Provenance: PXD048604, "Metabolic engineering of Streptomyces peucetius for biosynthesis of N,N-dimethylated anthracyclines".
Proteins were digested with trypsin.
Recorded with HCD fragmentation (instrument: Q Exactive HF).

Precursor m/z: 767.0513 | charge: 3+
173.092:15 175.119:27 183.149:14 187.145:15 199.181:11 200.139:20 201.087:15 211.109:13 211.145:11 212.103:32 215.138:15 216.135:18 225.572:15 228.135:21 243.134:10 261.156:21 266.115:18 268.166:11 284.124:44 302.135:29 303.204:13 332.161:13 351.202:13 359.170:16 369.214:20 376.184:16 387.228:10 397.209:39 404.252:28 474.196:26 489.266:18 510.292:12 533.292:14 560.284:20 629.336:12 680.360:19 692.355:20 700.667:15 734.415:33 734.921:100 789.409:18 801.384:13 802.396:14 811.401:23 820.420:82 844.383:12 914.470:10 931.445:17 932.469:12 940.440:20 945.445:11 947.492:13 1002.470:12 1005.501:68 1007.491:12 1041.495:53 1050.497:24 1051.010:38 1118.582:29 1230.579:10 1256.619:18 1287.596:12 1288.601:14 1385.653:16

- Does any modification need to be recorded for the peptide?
  No, there is none to report.

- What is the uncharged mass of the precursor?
  Neutral mass: 2298.132 Da; formula: (m/z − 1.00728) × 3.

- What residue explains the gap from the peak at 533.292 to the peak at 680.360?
  Subtraction gives 147.068, which matches the residue mass of phenylalanine (F) (147.068).

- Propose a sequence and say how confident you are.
  KAPNFDQLESKTEMFETGVK (very strong)

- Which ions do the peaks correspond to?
  200.139 = b(2) | 303.204 = y(3) | 359.170 = int. PNF | 387.228 = y(4)-NH3 | 404.252 = y(4) | 474.196 = int. PNFD | 533.292 = y(5) | 680.360 = y(6) | 700.667 = y(18)³⁺ | 801.384 = b(7) | 811.401 = y(7) | 914.470 = b(8) | 940.440 = y(8) | 1041.495 = y(9) | 1050.497 = y(18)²⁺ | 1256.619 = y(11) | 1385.653 = y(12)